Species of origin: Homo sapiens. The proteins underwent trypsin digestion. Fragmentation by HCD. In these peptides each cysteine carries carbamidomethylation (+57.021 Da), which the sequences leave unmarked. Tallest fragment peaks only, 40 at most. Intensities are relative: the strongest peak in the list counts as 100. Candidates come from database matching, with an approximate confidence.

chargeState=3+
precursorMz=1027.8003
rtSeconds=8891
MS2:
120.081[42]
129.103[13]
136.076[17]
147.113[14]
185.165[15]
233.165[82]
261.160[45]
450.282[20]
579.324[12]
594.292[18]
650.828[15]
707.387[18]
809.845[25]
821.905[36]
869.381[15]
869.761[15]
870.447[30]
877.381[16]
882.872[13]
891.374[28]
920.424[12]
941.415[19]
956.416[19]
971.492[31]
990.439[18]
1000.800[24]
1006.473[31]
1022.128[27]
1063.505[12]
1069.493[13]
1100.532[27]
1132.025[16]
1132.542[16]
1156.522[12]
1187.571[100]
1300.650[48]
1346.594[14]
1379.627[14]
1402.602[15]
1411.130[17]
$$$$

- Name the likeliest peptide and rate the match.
  LFEGENEHLSSM(+15.99)NNYLSETYQEFRK (99%)

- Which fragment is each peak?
  imm F (120.081), y1-H2O (129.103), imm Y (136.076), y1 (147.113), a2 (233.165), b2 (261.160), y3 (450.282), y4 (579.324), y9++ (594.292), y10++ (650.828), y5 (707.387), b14++ (809.845), y6 (870.447), b15-NH3++ (882.872), b15++ (891.374), b8 (956.416), y7 (971.492), parent-CH4SO+++ (1006.473), parent-NH3+++ (1022.128), y17++ (1063.505), b9 (1069.493), y8 (1100.532), y18++ (1132.025), b10 (1156.522), y9 (1187.571), y10 (1300.650), y22++ (1346.594), y23-NH3++ (1402.602), y23++ (1411.130)

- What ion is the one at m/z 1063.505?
  The ion y17++ gives the peak at m/z 1063.505; it corresponds to the last 17 residues (LSSMNNYLSETYQEFRK), charge 2+.

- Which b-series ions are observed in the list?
  b2, b8, b9, b10, b14 and b15.

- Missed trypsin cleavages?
  1: after R24.

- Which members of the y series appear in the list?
  y1, y3, y4, y5, y6, y7, y8, y9, y10, y17, y18, y22 and y23.